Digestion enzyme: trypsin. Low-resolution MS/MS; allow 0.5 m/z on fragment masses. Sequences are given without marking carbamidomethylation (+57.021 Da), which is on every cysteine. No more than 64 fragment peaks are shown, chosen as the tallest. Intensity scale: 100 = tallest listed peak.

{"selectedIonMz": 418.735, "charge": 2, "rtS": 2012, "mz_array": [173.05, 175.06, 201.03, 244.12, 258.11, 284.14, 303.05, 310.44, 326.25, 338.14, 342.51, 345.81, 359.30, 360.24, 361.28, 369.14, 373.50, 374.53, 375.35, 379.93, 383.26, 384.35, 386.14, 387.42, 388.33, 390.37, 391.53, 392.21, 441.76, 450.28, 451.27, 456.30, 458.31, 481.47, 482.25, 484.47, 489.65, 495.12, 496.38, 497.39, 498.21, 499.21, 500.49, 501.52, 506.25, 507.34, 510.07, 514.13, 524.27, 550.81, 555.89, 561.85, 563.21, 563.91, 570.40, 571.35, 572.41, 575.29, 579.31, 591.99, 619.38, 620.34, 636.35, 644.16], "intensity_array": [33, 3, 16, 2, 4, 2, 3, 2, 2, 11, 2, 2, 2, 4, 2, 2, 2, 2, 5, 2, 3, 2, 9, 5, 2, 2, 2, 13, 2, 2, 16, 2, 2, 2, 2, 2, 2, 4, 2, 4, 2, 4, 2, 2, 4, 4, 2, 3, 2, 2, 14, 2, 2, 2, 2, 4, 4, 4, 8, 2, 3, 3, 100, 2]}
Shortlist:
  SLGQIYR | probable
Modified residues: none
Calculated mass: 835.4552 Da
Explained intensity: 58%
Bonds covered: 5 of 6
Observed mass: 835.455 Da
Labelled peaks: 175.06: y1, 338.14: y2, 451.27: y3, 579.31: y4, 636.35: y5, 201.03: b2, 258.11: b3, 386.14: b4, 499.21: b5, 369.14: b4-17, 482.25: b5-17, 173.05: a2